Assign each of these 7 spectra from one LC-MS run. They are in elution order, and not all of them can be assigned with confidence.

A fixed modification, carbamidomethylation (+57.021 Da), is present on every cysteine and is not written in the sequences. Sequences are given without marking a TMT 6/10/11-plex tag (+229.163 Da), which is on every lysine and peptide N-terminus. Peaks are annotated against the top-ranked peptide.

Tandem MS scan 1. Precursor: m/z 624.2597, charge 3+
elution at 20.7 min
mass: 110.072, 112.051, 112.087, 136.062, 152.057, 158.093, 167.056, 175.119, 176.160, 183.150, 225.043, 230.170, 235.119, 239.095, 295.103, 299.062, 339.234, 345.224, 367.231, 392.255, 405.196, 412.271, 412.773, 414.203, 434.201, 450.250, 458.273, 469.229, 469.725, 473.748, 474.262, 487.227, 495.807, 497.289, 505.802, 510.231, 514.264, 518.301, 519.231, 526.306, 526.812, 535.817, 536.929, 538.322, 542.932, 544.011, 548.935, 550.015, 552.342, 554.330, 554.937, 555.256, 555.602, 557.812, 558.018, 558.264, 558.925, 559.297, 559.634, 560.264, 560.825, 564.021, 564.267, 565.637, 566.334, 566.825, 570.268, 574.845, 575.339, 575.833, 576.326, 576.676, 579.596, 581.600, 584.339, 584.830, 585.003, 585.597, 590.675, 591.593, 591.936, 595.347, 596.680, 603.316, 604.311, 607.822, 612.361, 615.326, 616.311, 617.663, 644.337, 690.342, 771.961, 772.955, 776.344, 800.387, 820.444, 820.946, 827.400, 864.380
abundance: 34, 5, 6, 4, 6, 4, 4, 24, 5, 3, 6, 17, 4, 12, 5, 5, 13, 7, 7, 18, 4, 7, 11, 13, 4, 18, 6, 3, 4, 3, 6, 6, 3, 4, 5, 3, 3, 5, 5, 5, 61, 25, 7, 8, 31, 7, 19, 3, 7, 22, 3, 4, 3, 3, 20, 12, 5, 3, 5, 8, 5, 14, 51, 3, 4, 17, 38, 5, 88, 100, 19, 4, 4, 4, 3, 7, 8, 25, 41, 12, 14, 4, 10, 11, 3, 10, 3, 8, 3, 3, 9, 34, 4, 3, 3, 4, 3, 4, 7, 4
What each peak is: 175.119 -> y(1)+ +R, 345.224 -> y(3)+ +GL, 474.262 -> y(4)+ +E, 690.342 -> y(6)+ +SE, 827.400 -> y(7)+ +H, 414.203 -> y(7)++, 367.231 -> b(1)+ +H, 514.264 -> b(2)+ +M(+15.99), 158.093 -> y(1)-NH3+, 405.196 -> y(7)-H2O++, 469.725 -> y(8)-H2O++, 339.234 -> a(1)+, 110.072 -> H immonium, 112.087 -> R-NH3 immonium, 230.170 -> intact tag
Ranking:
1. HM(+15.99)S(+79.97)SM(+15.99)EHSEEGLR - medium, 65%
2. HM(+15.99)SS(+79.97)M(+15.99)EHSEEGLR - very low, 30%
The fragments leave the site open.

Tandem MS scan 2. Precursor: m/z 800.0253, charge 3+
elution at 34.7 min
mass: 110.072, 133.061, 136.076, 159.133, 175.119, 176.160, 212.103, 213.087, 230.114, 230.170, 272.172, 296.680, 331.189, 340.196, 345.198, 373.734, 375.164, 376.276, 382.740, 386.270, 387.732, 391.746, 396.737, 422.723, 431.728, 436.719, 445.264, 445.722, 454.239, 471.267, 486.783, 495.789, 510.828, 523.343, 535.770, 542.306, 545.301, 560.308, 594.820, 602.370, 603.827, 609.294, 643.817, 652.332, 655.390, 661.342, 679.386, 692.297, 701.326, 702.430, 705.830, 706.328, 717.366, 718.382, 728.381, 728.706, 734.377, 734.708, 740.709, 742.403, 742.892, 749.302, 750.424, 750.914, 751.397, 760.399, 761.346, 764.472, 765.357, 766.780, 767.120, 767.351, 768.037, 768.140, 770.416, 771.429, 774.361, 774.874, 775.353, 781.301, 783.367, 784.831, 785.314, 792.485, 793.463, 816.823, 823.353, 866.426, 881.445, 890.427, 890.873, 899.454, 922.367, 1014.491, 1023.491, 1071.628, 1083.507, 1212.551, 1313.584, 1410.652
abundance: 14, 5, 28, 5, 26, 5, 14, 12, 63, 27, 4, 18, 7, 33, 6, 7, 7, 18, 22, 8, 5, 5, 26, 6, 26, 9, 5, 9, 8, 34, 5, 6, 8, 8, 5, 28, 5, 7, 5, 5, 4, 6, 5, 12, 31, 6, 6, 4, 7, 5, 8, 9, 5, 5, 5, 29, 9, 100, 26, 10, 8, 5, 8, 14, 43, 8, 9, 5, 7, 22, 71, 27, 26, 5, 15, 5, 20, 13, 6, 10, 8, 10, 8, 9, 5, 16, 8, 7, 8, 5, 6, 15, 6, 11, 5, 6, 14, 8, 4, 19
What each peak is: 175.119 -> y(1)+ +R, 471.267 -> y(4)+ +PAQ, 542.306 -> y(5)+ +A, 655.390 -> y(6)+ +I, 770.416 -> y(7)+ +D, 899.454 -> y(8)+ +E, 1014.491 -> y(9)+ +D, 386.270 -> b(1)+ +R, 890.427 -> b(5)+, 445.722 -> b(5)++, 609.294 -> b(8)++ +PTE, 454.239 -> y(4)-NH3+, 881.445 -> y(8)-H2O+, 1083.507 -> y(10)-H3PO4+, 1212.551 -> y(11)-H3PO4+, 1313.584 -> y(12)-H3PO4+, 1410.652 -> y(13)-H3PO4+, 705.830 -> y(13)-H3PO4++, 296.680 -> b(3)-H3PO4++, 679.386 -> b(4)-H3PO4+, 340.196 -> b(4)-H3PO4++, 396.737 -> b(5)-H3PO4++, 436.719 -> b(5)-H2O++, 445.264 -> b(6)-H3PO4++, 495.789 -> b(7)-H3PO4++, 535.770 -> b(7)-H2O++, 560.308 -> b(8)-H3PO4++, 643.817 -> b(9)-H3PO4++, 701.326 -> b(10)-H3PO4++, 823.353 -> b(12)-H3PO4++, 110.072 -> H immonium, 230.170 -> intact tag, 706.328 -> y(13)-H3PO4++ isotope
Ranking:
1. RHS(+79.97)SLPTES(+79.97)DEDIAPAQR - fairly high, 90%
2. RHSS(+79.97)LPTES(+79.97)DEDIAPAQR - very low, 10%
The fragments leave the site open.
Modifications: phosphorylation on S3 and phosphorylation on S9
Precursor error: -1.0 ppm
Matched intensity: 33%
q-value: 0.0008
Order taken from the database: H2-L5, P6-E8, P15-Q17

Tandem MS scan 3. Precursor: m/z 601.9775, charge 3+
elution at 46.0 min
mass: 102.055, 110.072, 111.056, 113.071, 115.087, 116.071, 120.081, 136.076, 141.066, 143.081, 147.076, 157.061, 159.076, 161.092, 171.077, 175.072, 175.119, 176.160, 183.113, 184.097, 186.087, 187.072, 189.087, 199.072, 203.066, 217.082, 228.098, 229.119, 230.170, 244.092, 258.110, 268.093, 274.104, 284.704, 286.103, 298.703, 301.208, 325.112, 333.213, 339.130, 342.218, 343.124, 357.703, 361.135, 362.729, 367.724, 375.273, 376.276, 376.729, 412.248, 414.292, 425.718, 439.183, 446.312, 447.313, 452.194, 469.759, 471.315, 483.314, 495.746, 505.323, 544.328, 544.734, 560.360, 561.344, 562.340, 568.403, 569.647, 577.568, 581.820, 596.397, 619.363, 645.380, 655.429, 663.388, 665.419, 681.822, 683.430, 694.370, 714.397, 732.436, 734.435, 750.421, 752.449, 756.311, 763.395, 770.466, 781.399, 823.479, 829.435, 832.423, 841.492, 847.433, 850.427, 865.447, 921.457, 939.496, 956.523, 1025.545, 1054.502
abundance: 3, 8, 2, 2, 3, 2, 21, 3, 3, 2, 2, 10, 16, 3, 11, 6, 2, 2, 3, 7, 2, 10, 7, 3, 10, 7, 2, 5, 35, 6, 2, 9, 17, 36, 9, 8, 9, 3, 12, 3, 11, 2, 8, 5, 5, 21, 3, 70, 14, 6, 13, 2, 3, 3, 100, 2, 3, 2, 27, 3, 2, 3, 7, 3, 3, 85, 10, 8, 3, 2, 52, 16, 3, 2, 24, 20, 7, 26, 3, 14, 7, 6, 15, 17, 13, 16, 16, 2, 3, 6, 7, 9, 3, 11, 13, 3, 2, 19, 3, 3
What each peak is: 376.276 -> y(1)+ +K, 447.313 -> y(2)+ +A, 562.340 -> y(3)+ +D, 663.388 -> y(4)+ +T, 750.421 -> y(5)+ +S, 865.447 -> y(6)+ +D, 301.208 -> b(1)+ +A, 414.292 -> b(2)+ +L, 694.370 -> b(4)+ +S(+79.97)L, 781.399 -> b(5)+ +S, 1054.502 -> b(8)+ +SAD, 544.328 -> y(3)-H2O+, 645.380 -> y(4)-H2O+, 847.433 -> y(6)-H2O+, 483.314 -> b(3)-H3PO4+, 596.397 -> b(4)-H3PO4+, 683.430 -> b(5)-H3PO4+, 763.395 -> b(5)-H2O+, 770.466 -> b(6)-H3PO4+, 850.427 -> b(6)-H2O+, 841.492 -> b(7)-H3PO4+, 921.457 -> b(7)-H2O+, 956.523 -> b(8)-H3PO4+, 141.066 -> int(SA-H2O), 147.076 -> int(SS-CO), 157.061 -> int(SS-H2O), 159.076 -> int(SA), 161.092 -> int(ST-CO), 171.077 -> int(ST-H2O), 175.072 -> int(SS), 187.072 -> int(AD), 189.087 -> int(ST), 199.072 -> int(TD-H2O), 203.066 -> int(DS), 217.082 -> int(TD), 274.104 -> int(SAD), 361.135 -> int(SSAD), 230.170 -> intact tag
Ranking:
1. ALS(+79.97)LSSADSTDAK - high, 99%
Modifications: phosphorylation on S3
Precursor error: +2.1 ppm
Matched intensity: 62%
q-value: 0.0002
Order taken from the database: S3-L4, S6-A7

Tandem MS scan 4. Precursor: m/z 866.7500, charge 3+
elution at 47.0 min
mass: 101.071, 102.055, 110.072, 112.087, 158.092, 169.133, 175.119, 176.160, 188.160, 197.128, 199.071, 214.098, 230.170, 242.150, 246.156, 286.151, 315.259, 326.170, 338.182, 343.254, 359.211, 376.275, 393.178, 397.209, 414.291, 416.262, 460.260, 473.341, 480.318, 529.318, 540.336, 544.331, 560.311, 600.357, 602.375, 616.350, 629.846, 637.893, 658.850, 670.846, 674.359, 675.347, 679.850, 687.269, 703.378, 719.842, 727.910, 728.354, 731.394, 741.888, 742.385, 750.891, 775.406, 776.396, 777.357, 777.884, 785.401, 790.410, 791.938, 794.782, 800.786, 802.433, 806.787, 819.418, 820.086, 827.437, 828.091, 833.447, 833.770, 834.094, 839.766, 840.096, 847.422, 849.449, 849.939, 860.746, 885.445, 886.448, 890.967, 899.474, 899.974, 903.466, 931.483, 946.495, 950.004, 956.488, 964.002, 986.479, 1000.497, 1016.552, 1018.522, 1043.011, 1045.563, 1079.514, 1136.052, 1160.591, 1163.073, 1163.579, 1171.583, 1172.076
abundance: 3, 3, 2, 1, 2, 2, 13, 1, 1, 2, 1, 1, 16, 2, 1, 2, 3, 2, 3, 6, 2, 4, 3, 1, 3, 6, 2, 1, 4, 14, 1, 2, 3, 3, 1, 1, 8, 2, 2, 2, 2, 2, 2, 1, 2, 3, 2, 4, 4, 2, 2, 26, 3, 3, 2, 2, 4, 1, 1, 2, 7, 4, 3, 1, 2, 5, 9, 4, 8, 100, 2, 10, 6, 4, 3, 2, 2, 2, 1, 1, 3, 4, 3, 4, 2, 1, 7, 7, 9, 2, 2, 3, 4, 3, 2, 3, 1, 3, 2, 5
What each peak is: 175.119 -> y(1)+ +R, 416.262 -> y(3)+ +LQ, 703.378 -> y(6)+ +GTE, 790.410 -> y(7)+ +S, 847.422 -> y(8)+ +G, 946.495 -> y(9)+ +V, 1045.563 -> y(10)+ +V, 1160.591 -> y(11)+ +D, 658.850 -> y(12)++ +R, 750.891 -> y(14)++ +PS, 343.254 -> b(1)+ +L, 414.291 -> b(2)+ +A, 529.318 -> b(3)+ +D, 600.357 -> b(4)+ +A, 731.394 -> b(5)+ +M, 802.433 -> b(6)+ +A, 931.483 -> b(7)+ +E, 158.092 -> y(1)-NH3+, 286.151 -> y(2)-NH3+, 741.888 -> y(14)-H2O++, 742.385 -> y(14)-NH3++, 785.401 -> y(15)-H3PO4++, 885.445 -> y(17)-H3PO4++, 986.479 -> y(19)-H3PO4++, 1079.514 -> y(21)-H3PO4++, 1000.497 -> b(8)-H3PO4+, 670.846 -> b(11)-H3PO4++, 728.354 -> b(12)-H3PO4++, 1043.011 -> b(19)-H3PO4++, 1163.579 -> b(21)-H3PO4++, 315.259 -> a(1)+, 834.094 -> prec-H3PO4+++, 860.746 -> prec-H2O+++, 242.150 -> int(LQ), 101.071 -> Q immonium, 102.055 -> E immonium, 112.087 -> R-NH3 immonium, 230.170 -> intact tag
Ranking:
1. LADAMAES(+79.97)PSRDVVGSGTELQR - fairly high, 95%
2. LADAMAESPS(+79.97)RDVVGSGTELQR - very low, 5%
The fragments leave the site open.
Modifications: phosphorylation on S8
Precursor error: -3.0 ppm
Matched intensity: 62%
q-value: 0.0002
Order taken from the database: P9-S10, G17-E19, L20-Q21

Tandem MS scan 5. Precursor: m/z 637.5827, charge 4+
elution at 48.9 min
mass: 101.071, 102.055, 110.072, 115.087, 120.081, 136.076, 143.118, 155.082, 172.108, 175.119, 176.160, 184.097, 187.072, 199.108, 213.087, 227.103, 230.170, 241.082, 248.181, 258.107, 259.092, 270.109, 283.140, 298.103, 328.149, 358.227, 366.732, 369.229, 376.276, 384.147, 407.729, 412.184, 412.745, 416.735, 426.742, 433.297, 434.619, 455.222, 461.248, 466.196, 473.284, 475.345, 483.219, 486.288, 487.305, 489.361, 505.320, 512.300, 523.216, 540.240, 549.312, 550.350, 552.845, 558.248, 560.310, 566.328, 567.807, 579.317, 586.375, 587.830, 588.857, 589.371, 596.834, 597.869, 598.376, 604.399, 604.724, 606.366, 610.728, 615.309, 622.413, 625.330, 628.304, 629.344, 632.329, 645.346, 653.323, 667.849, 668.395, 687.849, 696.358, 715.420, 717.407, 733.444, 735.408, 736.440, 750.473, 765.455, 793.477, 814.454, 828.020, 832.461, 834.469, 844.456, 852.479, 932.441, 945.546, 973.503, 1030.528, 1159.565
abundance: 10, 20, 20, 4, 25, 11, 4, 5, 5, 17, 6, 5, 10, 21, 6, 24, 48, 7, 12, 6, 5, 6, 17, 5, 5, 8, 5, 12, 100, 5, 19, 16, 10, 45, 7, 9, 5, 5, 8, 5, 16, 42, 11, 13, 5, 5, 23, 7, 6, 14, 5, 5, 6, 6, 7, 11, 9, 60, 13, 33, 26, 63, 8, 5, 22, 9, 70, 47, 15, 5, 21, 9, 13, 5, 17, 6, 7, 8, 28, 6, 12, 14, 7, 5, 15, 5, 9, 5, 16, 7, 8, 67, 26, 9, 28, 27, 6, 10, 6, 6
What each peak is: 376.276 -> y(1)+ +K, 505.320 -> y(2)+ +E, 606.366 -> y(3)+ +T, 735.408 -> y(4)+ +E, 832.461 -> y(5)+ +P, 416.735 -> y(5)++, 945.546 -> y(6)+ +L, 358.227 -> b(1)+ +Q, 486.288 -> b(2)+ +Q, 487.305 -> y(2)-H2O+, 814.454 -> y(5)-H2O+, 407.729 -> y(5)-H2O++, 668.395 -> b(4)-H3PO4+, 852.479 -> b(6)-H3PO4+, 932.441 -> b(6)-H2O+, 258.107 -> int(EAG), 283.140 -> int(PGQ), 328.149 -> int(PET), 412.184 -> int(PGQE), 483.219 -> int(PGQEA), 540.240 -> int(PGQEAG), 101.071 -> Q immonium, 102.055 -> E immonium, 230.170 -> intact tag
Ranking:
1. QQLS(+79.97)PSPGQEAGILPETEK - fairly high, 95%
Modifications: phosphorylation on S4
Precursor error: -0.7 ppm
Matched intensity: 38%
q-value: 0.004
Order taken from the database: L3-I13

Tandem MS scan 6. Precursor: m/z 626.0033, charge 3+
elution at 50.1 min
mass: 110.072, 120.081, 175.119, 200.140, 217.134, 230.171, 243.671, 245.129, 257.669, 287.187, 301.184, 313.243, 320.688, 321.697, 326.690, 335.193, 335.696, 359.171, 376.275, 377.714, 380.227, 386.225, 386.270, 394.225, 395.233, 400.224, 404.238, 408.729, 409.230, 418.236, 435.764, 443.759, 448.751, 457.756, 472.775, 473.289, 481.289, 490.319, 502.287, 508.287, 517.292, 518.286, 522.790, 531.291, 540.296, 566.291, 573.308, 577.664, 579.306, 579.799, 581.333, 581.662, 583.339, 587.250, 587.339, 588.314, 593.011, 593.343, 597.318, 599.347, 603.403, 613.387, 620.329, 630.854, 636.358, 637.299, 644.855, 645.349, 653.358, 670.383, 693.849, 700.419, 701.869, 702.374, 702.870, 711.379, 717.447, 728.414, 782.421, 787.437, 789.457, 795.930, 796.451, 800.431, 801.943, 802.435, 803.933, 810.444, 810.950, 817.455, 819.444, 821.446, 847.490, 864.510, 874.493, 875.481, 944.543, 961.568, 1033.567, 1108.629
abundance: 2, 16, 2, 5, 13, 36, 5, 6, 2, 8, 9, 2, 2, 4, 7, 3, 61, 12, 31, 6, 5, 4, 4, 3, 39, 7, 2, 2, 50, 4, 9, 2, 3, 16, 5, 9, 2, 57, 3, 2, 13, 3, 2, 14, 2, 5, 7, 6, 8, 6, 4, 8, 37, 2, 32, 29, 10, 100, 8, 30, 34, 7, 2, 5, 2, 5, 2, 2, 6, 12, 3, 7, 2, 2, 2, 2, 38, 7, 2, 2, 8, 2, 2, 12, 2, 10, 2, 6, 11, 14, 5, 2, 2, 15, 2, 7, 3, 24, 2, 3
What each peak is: 376.275 -> y(1)+ +K, 490.319 -> y(2)+ +N, 603.403 -> y(3)+ +L, 717.447 -> y(4)+ +N, 864.510 -> y(5)+ +F, 961.568 -> y(6)+ +P, 481.289 -> y(6)++, 1108.629 -> y(7)+ +F, 386.270 -> b(1)+ +R, 257.669 -> b(2)++ +Q, 301.184 -> b(3)++ +S, 637.299 -> b(8)++, 693.849 -> b(9)++ +L, 473.289 -> y(2)-NH3+, 700.419 -> y(4)-NH3+, 847.490 -> y(5)-NH3+, 944.543 -> y(6)-NH3+, 472.775 -> y(6)-NH3++, 670.383 -> b(4)-H3PO4+, 335.696 -> b(4)-H3PO4++, 817.455 -> b(5)-H3PO4+, 409.230 -> b(5)-H3PO4++, 457.756 -> b(6)-H3PO4++, 531.291 -> b(7)-H3PO4++, 588.314 -> b(8)-H3PO4++, 644.855 -> b(9)-H3PO4++, 701.869 -> b(10)-H3PO4++, 593.343 -> prec-H3PO4+++, 620.329 -> prec-NH3+++, 217.134 -> int(FP-CO), 245.129 -> int(FP), 359.171 -> int(PFN), 120.081 -> F immonium, 230.171 -> intact tag, 702.374 -> b(10)-H3PO4++ isotope, 702.870 -> b(10)-H3PO4++ 2nd isotope
Ranking:
1. RQSS(+79.97)FPFNLNK - fairly high, 95%
Modifications: phosphorylation on S4
Precursor error: +3.8 ppm
Matched intensity: 60%
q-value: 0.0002
Order taken from the database: none

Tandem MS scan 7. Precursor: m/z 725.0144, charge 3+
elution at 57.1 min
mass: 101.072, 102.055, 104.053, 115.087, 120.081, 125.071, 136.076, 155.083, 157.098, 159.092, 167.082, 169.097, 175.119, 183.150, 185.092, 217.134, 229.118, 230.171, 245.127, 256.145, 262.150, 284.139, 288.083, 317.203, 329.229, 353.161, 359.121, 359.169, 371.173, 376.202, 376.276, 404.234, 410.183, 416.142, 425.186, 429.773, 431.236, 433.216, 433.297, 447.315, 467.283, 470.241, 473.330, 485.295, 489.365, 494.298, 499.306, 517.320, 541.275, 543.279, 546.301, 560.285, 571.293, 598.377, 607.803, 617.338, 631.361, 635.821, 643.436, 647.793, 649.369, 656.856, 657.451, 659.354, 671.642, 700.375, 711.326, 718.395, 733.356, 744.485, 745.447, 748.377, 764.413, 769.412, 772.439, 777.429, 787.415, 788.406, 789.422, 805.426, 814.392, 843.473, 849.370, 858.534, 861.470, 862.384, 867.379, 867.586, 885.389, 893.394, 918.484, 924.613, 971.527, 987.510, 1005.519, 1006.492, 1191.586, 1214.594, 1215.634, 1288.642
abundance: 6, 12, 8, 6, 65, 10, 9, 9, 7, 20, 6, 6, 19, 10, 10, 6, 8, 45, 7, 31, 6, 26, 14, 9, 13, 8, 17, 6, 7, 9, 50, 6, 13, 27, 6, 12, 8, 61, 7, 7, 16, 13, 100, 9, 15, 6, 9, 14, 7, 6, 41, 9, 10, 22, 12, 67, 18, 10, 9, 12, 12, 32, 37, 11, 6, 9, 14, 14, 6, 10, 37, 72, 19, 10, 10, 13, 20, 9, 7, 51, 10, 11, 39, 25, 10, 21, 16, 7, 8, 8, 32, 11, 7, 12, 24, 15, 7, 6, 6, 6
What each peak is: 175.119 -> y(1)+ +R, 262.150 -> y(2)+ +S, 433.216 -> y(4)+ +GN, 546.301 -> y(5)+ +L, 617.338 -> y(6)+ +A, 748.377 -> y(7)+ +M, 861.470 -> y(8)+ +L, 431.236 -> y(8)++, 918.484 -> y(9)+ +G, 1005.519 -> y(10)+ +S, 1191.586 -> y(11)+ +W, 1288.642 -> y(12)+ +P, 317.203 -> b(1)+ +S, 404.234 -> b(2)+ +S, 517.320 -> b(3)+ +L, 631.361 -> b(4)+ +N, 718.395 -> b(5)+ +S, 885.389 -> b(6)+ +S(+79.97), 245.127 -> y(2)-NH3+, 359.169 -> y(3)-NH3+, 987.510 -> y(10)-H2O+, 635.821 -> y(12)-H2O++, 499.306 -> b(3)-H2O+, 787.415 -> b(6)-H3PO4+, 867.379 -> b(6)-H2O+, 1214.594 -> b(10)-H3PO4+, 353.161 -> int(PWS-H2O), 371.173 -> int(PWS), 541.275 -> int(PWSGL), 104.053 -> M immonium, 159.092 -> W immonium, 230.171 -> intact tag
Ranking:
1. SSLNSS(+79.97)PWSGLMALGNSR - fairly high, 85%
2. SSLNSSPWS(+79.97)GLMALGNSR - very low, 10%
The fragments leave the site open.
Modifications: phosphorylation on S6
Precursor error: -1.1 ppm
Matched intensity: 36%
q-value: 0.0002
Order taken from the database: G15-N16

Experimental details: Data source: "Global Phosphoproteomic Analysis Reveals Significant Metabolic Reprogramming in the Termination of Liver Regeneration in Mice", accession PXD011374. The sample was taken from Mus musculus. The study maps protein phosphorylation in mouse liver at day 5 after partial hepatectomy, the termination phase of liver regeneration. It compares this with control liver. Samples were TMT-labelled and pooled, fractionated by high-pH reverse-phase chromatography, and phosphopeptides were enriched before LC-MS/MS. Recorded for this sample: material: liver; extract: phosphopeptides (IMAC enrichment). Digested with trypsin. The fragmentation method was HCD, and the measurements were made on Q Exactive Plus.